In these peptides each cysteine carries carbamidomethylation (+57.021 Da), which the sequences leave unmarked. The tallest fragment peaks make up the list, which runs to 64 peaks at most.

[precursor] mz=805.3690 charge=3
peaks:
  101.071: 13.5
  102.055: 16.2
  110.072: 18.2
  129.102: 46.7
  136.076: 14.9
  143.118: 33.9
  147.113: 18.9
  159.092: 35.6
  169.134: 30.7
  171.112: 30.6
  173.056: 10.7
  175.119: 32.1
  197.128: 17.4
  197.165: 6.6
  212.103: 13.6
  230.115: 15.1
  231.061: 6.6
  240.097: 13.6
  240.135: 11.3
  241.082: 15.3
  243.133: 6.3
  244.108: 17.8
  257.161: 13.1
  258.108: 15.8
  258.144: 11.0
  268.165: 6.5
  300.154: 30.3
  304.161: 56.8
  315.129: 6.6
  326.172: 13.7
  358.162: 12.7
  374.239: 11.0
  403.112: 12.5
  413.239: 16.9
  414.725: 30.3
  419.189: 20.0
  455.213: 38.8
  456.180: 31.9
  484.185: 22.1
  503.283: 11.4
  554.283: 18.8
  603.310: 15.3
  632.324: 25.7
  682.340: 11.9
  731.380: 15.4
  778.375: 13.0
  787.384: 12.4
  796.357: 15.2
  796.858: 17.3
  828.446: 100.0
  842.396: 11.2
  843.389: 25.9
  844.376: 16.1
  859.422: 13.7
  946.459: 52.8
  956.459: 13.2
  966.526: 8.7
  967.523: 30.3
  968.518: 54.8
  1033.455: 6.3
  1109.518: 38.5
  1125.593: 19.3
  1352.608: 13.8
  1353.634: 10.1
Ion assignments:
- 147.113: y1 +K
- 374.239: y3 +VQ
- 503.283: y4 +E
- 632.324: y5 +E
- 731.380: y6 +V
- 828.446: y7 +P
- 414.725: y7^2
- 171.112: b2 +GL
- 843.389: b9
- 956.459: b10 +L
- 129.102: y1-H2O
- 257.161: y2-H2O
- 258.144: y2-NH3
- 143.118: a2
- 300.154: int. LEG
- 326.172: int. PVE
- 358.162: int. EDL
- 403.112: int. GDDD
- 455.213: int. PVEE
- 554.283: int. PVEEV
- 682.340: int. PVEEVQ
- 101.071: imm(Q)
- 102.055: imm(E)
Rank 1: GLAGKGDEDLEGDDDVPVEEVQK
P(correct): 90%
Lower-ranked matches: none
PTMs: none; Error: -11.6 ppm; Explained intensity: 41%; Bond coverage: 9 of 22; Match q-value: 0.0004; Organism: Neurospora crassa; Observed mass: 2413.085 Da; Residues whose order the peaks leave open: G1-L2, A3-D9, E11-V16, V21-Q22

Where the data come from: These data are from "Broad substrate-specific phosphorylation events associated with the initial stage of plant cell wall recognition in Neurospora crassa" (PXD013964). The sample was taken from Neurospora crassa. Sample details: strain: FGSC 2489; genotype: wild type; medium: Vogel's salts, pre-grown on 2% sucrose; treatment: glucomannodextrins; dose: 2 mM; time: 2 minute. Enzymatic digestion was performed using trypsin. MS/MS acquired on Q Exactive.